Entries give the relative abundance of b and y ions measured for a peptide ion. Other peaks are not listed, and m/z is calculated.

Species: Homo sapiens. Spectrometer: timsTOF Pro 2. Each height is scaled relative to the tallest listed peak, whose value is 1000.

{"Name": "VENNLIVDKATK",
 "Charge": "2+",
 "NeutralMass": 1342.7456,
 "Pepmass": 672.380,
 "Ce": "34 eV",
 "moz": [343.161, 447.293, 562.320, 570.288, 661.388, 774.472, 782.441, 887.556, 897.468, 1001.599, 1115.642, 1244.684],
 "rel": [679, 1000, 393, 777, 562, 688, 536, 554, 357, 330, 482, 759],
 "label": ["b3", "y4", "y5", "b5", "y6", "y7", "b7", "y8", "b8", "y9", "y10", "y11"]}

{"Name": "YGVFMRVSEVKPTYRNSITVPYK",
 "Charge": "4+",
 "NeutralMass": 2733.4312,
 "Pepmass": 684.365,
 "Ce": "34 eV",
 "moz": [221.092, 310.176, 407.229, 467.229, 470.739, 506.297, 584.795, 620.838, 719.888, 720.429, 783.936, 807.461, 833.470, 921.504, 941.507, 964.496, 991.041, 1069.092, 1069.514, 1134.612, 1164.612, 1168.582, 1294.670],
 "rel": [416, 171, 467, 202, 463, 226, 401, 471, 1000, 82, 490, 354, 428, 35, 545, 393, 249, 525, 385, 222, 300, 241, 222],
 "label": ["b2", "y2", "y3", "b4", "b8^2+", "y4", "b10^2+", "y10^2+", "y12^2+", "y6", "y13^2+", "y7", "y14^2+", "y8", "y16^2+", "b16^2+", "y17^2+", "y18^2+", "b9", "y19^2+", "b20^2+", "b10", "b22^2+"]}

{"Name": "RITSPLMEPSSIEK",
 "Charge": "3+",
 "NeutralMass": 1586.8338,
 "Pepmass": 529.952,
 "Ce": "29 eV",
 "moz": [276.155, 330.682, 371.240, 389.239, 395.203, 458.272, 476.271, 555.325, 563.304, 565.792, 660.356, 668.409, 721.371, 789.399, 799.449, 920.439, 928.492, 1033.523],
 "rel": [187, 313, 133, 122, 238, 301, 107, 62, 157, 200, 432, 1000, 115, 115, 147, 258, 133, 120],
 "label": ["y2", "y6^2+", "b3", "y3", "y7^2+", "b4", "y4", "b5", "y5", "y10^2+", "y6", "b6", "b13^2+", "y7", "b7", "y8", "b8", "y9"]}

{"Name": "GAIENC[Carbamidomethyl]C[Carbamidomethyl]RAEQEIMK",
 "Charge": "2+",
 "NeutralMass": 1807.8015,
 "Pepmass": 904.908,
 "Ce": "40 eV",
 "moz": [278.153, 391.237, 520.280, 648.339, 848.418, 1032.435, 1161.478, 1289.536, 1418.579, 1438.624, 1531.663, 1567.666],
 "rel": [458, 1000, 625, 417, 617, 550, 750, 367, 492, 417, 392, 900],
 "label": ["y2", "y3", "y4", "y5", "y7", "b9", "b10", "b11", "b12", "y11", "b13", "y12"]}

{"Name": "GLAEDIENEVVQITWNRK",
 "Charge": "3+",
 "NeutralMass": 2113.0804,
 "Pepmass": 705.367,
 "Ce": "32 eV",
 "moz": [242.150, 371.193, 486.219, 522.801, 572.335, 599.304, 603.336, 636.857, 693.878, 704.384, 728.346, 758.399, 814.941, 817.468, 872.455, 936.976, 945.526, 971.432, 972.495, 1044.595, 1070.500, 1143.663, 1169.568, 1272.706, 1297.627, 1386.749],
 "rel": [212, 159, 177, 227, 227, 340, 101, 258, 152, 224, 60, 629, 499, 149, 855, 1000, 164, 107, 453, 164, 152, 76, 91, 19, 64, 55],
 "label": ["b3", "b4", "b5", "y8^2+", "y9^2+", "b6", "y4", "y10^2+", "y11^2+", "y5", "b7", "y12^2+", "y13^2+", "y6", "y14^2+", "y15^2+", "y7", "b9", "y16^2+", "y8", "b10", "y9", "b11", "y10", "b12", "y11"]}

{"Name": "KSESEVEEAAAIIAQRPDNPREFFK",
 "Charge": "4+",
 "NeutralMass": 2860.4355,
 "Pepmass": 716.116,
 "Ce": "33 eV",
 "moz": [216.134, 330.664, 345.177, 395.185, 412.227, 432.209, 459.706, 469.248, 495.225, 530.743, 561.251, 566.262, 570.292, 622.804, 653.339, 660.320, 679.346, 717.368, 752.886, 778.894, 789.362, 809.428, 823.446, 865.970, 901.489, 918.405, 937.008, 937.489, 962.984, 972.526, 989.442, 1020.006, 1037.047, 1060.479, 1101.569, 1131.516, 1149.569, 1151.103, 1215.624, 1244.600, 1357.685],
 "rel": [174, 286, 88, 175, 191, 149, 725, 518, 732, 687, 277, 180, 153, 214, 160, 448, 117, 271, 900, 113, 419, 1000, 135, 626, 786, 258, 679, 180, 136, 302, 349, 142, 178, 302, 130, 329, 208, 103, 74, 95, 69],
 "label": ["b2", "b6^2+", "b3", "b7^2+", "y6^2+", "b4", "b8^2+", "y7^2+", "b9^2+", "b10^2+", "b5", "b11^2+", "y4", "b12^2+", "y10^2+", "b6", "b13^2+", "y11^2+", "y12^2+", "b15^2+", "b7", "y13^2+", "y6", "y14^2+", "y15^2+", "b8", "y16^2+", "y7", "b18^2+", "y17^2+", "b9", "b19^2+", "y18^2+", "b10", "y19^2+", "b11", "y9", "y20^2+", "y21^2+", "b12", "b13"]}

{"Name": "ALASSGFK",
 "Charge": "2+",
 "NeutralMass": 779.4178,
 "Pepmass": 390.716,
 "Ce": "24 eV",
 "moz": [294.181, 351.203, 430.230, 438.235, 525.267, 596.304],
 "rel": [469, 737, 56, 644, 1000, 262],
 "label": ["y2", "y3", "b5", "y4", "y5", "y6"]}

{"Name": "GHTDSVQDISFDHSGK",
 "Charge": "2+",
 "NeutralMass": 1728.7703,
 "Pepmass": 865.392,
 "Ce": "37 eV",
 "moz": [498.194, 725.321, 840.348, 953.432, 1040.464, 1133.522, 1232.591, 1434.650],
 "rel": [1000, 431, 888, 535, 552, 500, 95, 190],
 "label": ["b5", "b7", "b8", "b9", "b10", "y10", "y11", "y13"]}

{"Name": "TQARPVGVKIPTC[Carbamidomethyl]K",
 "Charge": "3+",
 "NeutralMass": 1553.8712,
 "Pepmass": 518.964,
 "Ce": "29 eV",
 "moz": [230.114, 253.126, 307.143, 309.668, 327.190, 355.701, 373.715, 405.235, 408.191, 423.249, 451.760, 457.252, 469.283, 501.294, 505.244, 525.825, 549.821, 554.305, 574.351, 618.328, 624.875, 627.871, 653.373, 663.390, 704.890, 710.394, 727.419, 746.423, 809.463, 845.491, 902.513, 937.558, 1050.642, 1098.634],
 "rel": [185, 137, 117, 122, 118, 134, 186, 162, 189, 121, 113, 120, 123, 104, 1000, 207, 81, 51, 313, 372, 96, 109, 94, 512, 65, 414, 163, 197, 752, 35, 43, 155, 67, 53],
 "label": ["b2", "y4^2+", "y2", "y5^2+", "b6^2+", "b7^2+", "y6^2+", "b8^2+", "y3", "y7^2+", "y8^2+", "b4", "b9^2+", "y9^2+", "y4", "b10^2+", "y10^2+", "b5", "b11^2+", "y5", "b12^2+", "y11^2+", "b6", "y12^2+", "b13^2+", "b7", "y13^2+", "y6", "b8", "y7", "y8", "b9", "b10", "y10"]}

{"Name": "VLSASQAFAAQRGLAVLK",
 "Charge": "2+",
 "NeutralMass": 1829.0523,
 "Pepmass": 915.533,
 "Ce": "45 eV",
 "moz": [359.265, 430.302, 458.261, 586.320, 600.408, 657.357, 875.462, 955.605, 1026.642, 1173.710, 1244.747, 1372.806, 1400.765, 1570.870],
 "rel": [545, 798, 858, 899, 576, 576, 899, 182, 626, 677, 1000, 91, 828, 959],
 "label": ["y3", "y4", "b5", "b6", "y6", "b7", "b9", "y9", "y10", "y11", "y12", "y13", "b14", "b16"]}